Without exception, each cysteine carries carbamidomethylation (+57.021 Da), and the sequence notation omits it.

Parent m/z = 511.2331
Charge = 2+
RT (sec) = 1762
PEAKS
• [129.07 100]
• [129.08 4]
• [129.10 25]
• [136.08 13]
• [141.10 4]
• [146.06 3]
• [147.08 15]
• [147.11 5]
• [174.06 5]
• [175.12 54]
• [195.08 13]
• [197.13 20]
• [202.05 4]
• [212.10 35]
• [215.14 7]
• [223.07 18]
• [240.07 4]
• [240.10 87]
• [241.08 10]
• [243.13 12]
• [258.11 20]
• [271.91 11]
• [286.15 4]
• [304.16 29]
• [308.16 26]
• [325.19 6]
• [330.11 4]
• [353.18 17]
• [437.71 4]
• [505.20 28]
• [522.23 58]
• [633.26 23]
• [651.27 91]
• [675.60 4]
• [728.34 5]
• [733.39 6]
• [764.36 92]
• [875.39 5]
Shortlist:
1) EQLEW[Dioxidation]ER: 90%
Monoisotopic mass: 1020.4512 Da | Precursor error: +0.4 ppm | Bond coverage: 5 of 6 | Protein: Protein enabled homolog (ENAH, Q8N8S7) | Organism: Homo sapiens
Labelled peaks: y1 = 175.12; int(LE-CO) = 215.14; b2-H2O = 240.10; b2-NH3 = 241.08; int(LE) = 243.13; b2 = 258.11; y2-H2O = 286.15; y2 = 304.16; b3-H2O = 353.18; y6-H2O++ = 437.71; y3-NH3 = 505.20; y3 = 522.23; y4-H2O = 633.26; y4 = 651.27; y5 = 764.36; y6-NH3 = 875.39

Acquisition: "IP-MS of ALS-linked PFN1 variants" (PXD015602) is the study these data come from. The sample material stems from Homo sapiens. Conditions of this sample: extract: immunoprecipitation of PFN1; genotype: wild-type PFN1. Enzymatic digestion was performed using trypsin. Instrument: Q Exactive (fragmentation by HCD).